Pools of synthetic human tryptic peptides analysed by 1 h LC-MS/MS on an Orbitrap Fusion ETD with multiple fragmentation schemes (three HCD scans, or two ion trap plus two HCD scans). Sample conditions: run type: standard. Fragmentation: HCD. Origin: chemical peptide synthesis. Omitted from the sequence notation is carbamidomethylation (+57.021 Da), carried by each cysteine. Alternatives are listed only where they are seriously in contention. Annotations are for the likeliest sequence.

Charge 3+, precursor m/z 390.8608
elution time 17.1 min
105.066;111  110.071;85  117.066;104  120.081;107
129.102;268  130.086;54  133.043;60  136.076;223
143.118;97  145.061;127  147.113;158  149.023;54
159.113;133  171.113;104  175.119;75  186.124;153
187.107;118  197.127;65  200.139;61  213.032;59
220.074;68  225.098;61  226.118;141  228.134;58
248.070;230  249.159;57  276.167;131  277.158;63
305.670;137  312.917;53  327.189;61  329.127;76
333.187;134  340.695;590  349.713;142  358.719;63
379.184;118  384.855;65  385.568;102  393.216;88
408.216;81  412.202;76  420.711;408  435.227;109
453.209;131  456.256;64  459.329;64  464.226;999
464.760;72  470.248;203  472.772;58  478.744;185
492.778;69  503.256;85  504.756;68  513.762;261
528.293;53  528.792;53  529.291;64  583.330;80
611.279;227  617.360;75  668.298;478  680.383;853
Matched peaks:
  110.071 immonium H
  117.066 a2
  133.043 immonium C(cam)
  145.061 b2
  159.113 int(SV-CO)
  175.119 y1
  187.107 int(SV)
  220.074 int(SC-CO)
  226.118 b3-H2O
  248.070 int(SC)
  333.187 y3
  340.695 y6++
  384.855 precursor-H2O+++
  412.202 y7-NH3++
  420.711 y7++
  464.226 y8++
  470.248 y4
  504.756 y9-H2O++
  513.762 y9++
  583.330 y5
  680.383 y6
Peptide candidates:
  GSVSCPLHASR (0.99)
Modifications: only the fixed ones | Formula: C47H79N17O16S | Precursor mass error: -0.5 ppm | Intensity explained: 52% | Residues whose order the peaks leave open: G1-S2, A9-S10